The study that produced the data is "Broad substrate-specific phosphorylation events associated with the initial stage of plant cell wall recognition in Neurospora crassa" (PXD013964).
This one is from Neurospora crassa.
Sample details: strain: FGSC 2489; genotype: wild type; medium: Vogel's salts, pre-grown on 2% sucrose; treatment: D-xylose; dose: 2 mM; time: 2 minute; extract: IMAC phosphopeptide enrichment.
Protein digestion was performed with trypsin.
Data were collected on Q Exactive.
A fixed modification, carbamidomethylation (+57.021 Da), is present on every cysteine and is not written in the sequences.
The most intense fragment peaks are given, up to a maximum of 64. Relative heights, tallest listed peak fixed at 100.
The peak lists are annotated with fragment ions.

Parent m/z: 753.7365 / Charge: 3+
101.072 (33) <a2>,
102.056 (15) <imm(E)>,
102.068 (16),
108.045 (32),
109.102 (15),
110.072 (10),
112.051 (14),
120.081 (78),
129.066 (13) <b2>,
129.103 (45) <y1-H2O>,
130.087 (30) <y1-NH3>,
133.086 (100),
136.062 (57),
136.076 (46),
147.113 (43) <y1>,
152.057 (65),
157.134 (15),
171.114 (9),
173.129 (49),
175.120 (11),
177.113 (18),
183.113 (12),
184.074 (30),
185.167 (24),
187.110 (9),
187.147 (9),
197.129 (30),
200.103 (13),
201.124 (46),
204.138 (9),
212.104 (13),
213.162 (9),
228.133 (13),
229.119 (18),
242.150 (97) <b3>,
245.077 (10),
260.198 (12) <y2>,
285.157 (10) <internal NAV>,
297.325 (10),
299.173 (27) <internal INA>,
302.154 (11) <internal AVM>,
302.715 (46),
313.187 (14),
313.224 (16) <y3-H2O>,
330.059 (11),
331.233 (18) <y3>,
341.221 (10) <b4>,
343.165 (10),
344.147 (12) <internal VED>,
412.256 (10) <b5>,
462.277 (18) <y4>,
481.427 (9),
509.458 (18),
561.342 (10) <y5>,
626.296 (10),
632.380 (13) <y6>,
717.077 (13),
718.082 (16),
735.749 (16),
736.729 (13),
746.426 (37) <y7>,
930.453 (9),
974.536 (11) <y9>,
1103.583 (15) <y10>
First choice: GALVATGESGITVEDINAVMAIK (almost certain)
Mods: none | Elemental formula: C97H167N25O34S | Monoisotopic mass: 2258.1828 Da | Precursor mass error: +2.2 ppm | Intensity explained: 34% | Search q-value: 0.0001 | Protein's organism: Neurospora crassa | Neutral mass: 2258.188 Da